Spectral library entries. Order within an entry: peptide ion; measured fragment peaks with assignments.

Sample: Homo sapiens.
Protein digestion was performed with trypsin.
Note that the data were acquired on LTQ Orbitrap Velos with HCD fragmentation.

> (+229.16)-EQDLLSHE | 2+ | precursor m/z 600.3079
m/z 101.07 height 2 annotation immonium Q,
m/z 102.09 height 3,
m/z 110.07 height 65 annotation immonium H,
m/z 138.07 height 2,
m/z 152.08 height 1,
m/z 156.08 height 5,
m/z 166.06 height 1,
m/z 167.09 height 2,
m/z 179.09 height 3,
m/z 188.16 height 2,
m/z 195.09 height 2,
m/z 197.10 height 7 annotation int SH-28,
m/z 207.09 height 3 annotation int SH-18,
m/z 208.07 height 5,
m/z 221.10 height 1,
m/z 225.10 height 17 annotation int SH,
m/z 230.17 height 14 annotation intact tag,
m/z 239.11 height 2,
m/z 243.11 height 2,
m/z 244.09 height 3 annotation int QD,
m/z 248.18 height 1,
m/z 249.10 height 3,
m/z 267.11 height 5 annotation y2-18,
m/z 285.12 height 23 annotation y2,
m/z 331.22 height 5 annotation a1,
m/z 354.14 height 2 annotation y3-18,
m/z 357.18 height 1 annotation y6(2+),
m/z 358.23 height 1,
m/z 359.21 height 12 annotation b1,
m/z 372.15 height 6 annotation y3,
m/z 376.24 height 2,
m/z 376.28 height 1,
m/z 444.59 height 27,
m/z 444.82 height 18,
m/z 444.92 height 22,
m/z 445.12 height 7,
m/z 445.25 height 6,
m/z 445.30 height 2,
m/z 459.28 height 2 annotation a2,
m/z 471.31 height 1,
m/z 487.27 height 10 annotation b2,
m/z 504.30 height 2,
m/z 530.31 height 7,
m/z 562.66 height 2,
m/z 563.00 height 1,
m/z 584.29 height 1 annotation b3-18,
m/z 585.27 height 2 annotation b3-17,
m/z 602.30 height 100 annotation b3,
m/z 687.39 height 8 annotation a4,
m/z 714.40 height 1,
m/z 715.38 height 34 annotation b4,
m/z 800.47 height 5 annotation a5,
m/z 828.47 height 11 annotation b5,
m/z 887.50 height 3 annotation a6,
m/z 897.49 height 6 annotation b6-18,
m/z 915.50 height 4 annotation b6
ID confidence: 99%

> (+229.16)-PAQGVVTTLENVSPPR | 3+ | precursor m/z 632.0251
m/z 101.07 height 7 annotation immonium Q,
m/z 110.07 height 20,
m/z 115.09 height 5,
m/z 120.08 height 15,
m/z 136.08 height 13,
m/z 157.10 height 9 annotation int GV,
m/z 175.12 height 15 annotation y1,
m/z 183.11 height 4,
m/z 185.09 height 20 annotation int SP,
m/z 187.14 height 8 annotation int TL-28,
m/z 212.14 height 10,
m/z 214.12 height 5 annotation int NV,
m/z 215.14 height 7 annotation int TL,
m/z 226.08 height 4 annotation int EN-18,
m/z 230.17 height 23 annotation intact tag,
m/z 243.13 height 7 annotation int LE,
m/z 244.09 height 4 annotation int EN,
m/z 252.17 height 4,
m/z 255.15 height 14 annotation y2-17,
m/z 263.66 height 5,
m/z 272.17 height 5 annotation y2,
m/z 292.17 height 7,
m/z 309.19 height 4,
m/z 317.20 height 5,
m/z 327.71 height 4,
m/z 352.20 height 33 annotation y3-17,
m/z 369.22 height 29 annotation y3,
m/z 370.26 height 4 annotation a2,
m/z 376.28 height 6,
m/z 398.26 height 20 annotation b2,
m/z 415.29 height 5,
m/z 426.25 height 4,
m/z 439.23 height 6 annotation y4-17,
m/z 445.12 height 23,
m/z 449.24 height 4,
m/z 456.26 height 36 annotation y4,
m/z 477.23 height 14,
m/z 483.28 height 5,
m/z 498.32 height 6 annotation a3,
m/z 526.32 height 25 annotation b3,
m/z 555.32 height 7 annotation y5,
m/z 555.34 height 4 annotation a4,
m/z 582.34 height 4,
m/z 583.34 height 100 annotation b4,
m/z 612.30 height 8,
m/z 628.34 height 4,
m/z 640.30 height 12,
m/z 654.41 height 35 annotation a5,
m/z 669.37 height 24 annotation y6,
m/z 682.41 height 93 annotation b5,
m/z 759.37 height 5,
m/z 780.40 height 5 annotation y7-18,
m/z 781.38 height 4 annotation y7-17,
m/z 781.48 height 22 annotation b6,
m/z 787.36 height 5,
m/z 798.41 height 21 annotation y7,
m/z 864.51 height 9 annotation b7-18,
m/z 882.52 height 6 annotation b7,
m/z 911.49 height 10 annotation y8,
m/z 952.24 height 4,
m/z 952.89 height 4,
m/z 965.56 height 8 annotation b8-18,
m/z 1012.54 height 7 annotation y9,
m/z 1113.59 height 11 annotation y10
ID confidence: 99%